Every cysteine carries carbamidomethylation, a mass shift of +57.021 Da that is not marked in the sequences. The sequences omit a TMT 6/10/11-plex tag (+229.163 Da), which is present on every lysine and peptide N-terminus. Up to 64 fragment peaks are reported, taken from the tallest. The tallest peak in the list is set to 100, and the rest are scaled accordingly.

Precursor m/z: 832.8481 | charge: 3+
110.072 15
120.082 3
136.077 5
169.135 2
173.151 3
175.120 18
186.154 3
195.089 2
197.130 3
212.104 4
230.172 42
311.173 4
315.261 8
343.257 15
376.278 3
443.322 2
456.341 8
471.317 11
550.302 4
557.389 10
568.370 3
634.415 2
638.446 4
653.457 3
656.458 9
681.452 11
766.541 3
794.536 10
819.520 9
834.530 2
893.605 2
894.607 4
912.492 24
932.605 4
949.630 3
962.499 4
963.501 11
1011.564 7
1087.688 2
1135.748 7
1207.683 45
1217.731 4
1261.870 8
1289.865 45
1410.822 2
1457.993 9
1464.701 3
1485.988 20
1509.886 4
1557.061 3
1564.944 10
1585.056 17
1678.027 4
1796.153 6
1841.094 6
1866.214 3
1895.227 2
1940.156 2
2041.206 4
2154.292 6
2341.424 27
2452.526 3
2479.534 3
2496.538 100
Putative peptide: LLTVYLKPVVPNVAAGVER (secure, 99%)
Modifications: only the fixed ones; Elemental formula: C111[13C]8H200N26[15N]2O29; Calculated mass: 2495.5245 Da; Matched intensity: 74%; Cleavages seen: 12 of 18; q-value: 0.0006; Protein: Methionine--tRNA ligase (metG, Q0K7K0); Measured neutral mass: 2495.522 Da; Order taken from the database: P8-V9, P11-N12, A14-E18
Annotated peaks:
y1 +R 175.120
y9 912.492
y10 +V 1011.564
y12 +PV 1207.683
y13 +K 1564.944
y14 +L 1678.027
y15 +Y 1841.094
y16 +V 1940.156
y17 +T 2041.206
y18 +L 2154.292
b1 +L 343.257
b2 +L 456.341
b3 +T 557.389
b4 +V 656.458
b5 +Y 819.520
b6 +L 932.605
b7 +K 1289.865
b9 +PV 1485.988
b10 +V 1585.056
b12 +PN 1796.153
b13 +V 1895.227
b4-18 638.446
a1 315.261
a7 1261.870
a9 1457.993
a10 1557.061
prec 2496.538
internal PV-28 169.135
internal PV 197.130
internal PN 212.104
internal VPN 311.173
internal YLK 634.415
internal KPVV 653.457
imm. Y 136.077
tag ion 230.172

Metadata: In terms of species, the sample is from Cupriavidus necator H16. Sample details: strain: H16; material: cells. The protease here was trypsin. Source instrument: Q Exactive. Fragment peaks have been charge-reduced to 1+ wherever their charge could be determined.